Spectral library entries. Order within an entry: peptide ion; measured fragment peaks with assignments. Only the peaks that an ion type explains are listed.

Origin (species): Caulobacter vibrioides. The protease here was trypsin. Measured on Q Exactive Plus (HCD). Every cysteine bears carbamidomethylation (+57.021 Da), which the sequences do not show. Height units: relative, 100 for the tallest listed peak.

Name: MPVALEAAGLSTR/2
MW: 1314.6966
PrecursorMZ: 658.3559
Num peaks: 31
104.053 44 immonium M
143.118 4 internal-VA-CO
157.133 12 internal-AL-CO
169.133 43 internal-PV-CO
171.113 14 internal-VA
175.118 11 y1+
185.128 4 internal-AL
197.129 33 internal-PV
201.105 26 a2+
229.101 27 b2+
243.132 4 internal-LE
268.165 56 internal-PVA
284.198 3 internal-VAL
310.157 11 b3-H2O+
314.170 3 internal-ALE
328.169 58 b3+
363.195 4 y3+
371.211 12 a4+
381.248 14 internal-PVAL
399.205 27 b4+
484.296 6 a5+
512.288 4 b5+
533.302 23 y5+
592.833 12 y12++
604.343 26 y6+
675.379 53 y7+
804.419 75 y8+
917.503 60 y9+
988.539 100 y10+
1087.605 50 y11+
1184.663 17 y12+
Assignment confidence: 0.99

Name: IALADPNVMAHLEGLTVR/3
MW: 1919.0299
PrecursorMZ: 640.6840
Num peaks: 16
157.133 80 a2+
175.119 12 y1+
185.129 100 b2+
212.103 32 internal-PN
298.213 8 b3+
311.172 28 internal-PNV
545.347 12 y5+
670.360 10 y12++
674.382 17 y6+
718.887 81 y13++
787.461 13 y7+
811.913 24 y15++
924.529 34 y8+
995.565 35 y9+
1126.608 35 y10+
1436.755 10 y13+
Assignment confidence: 0.99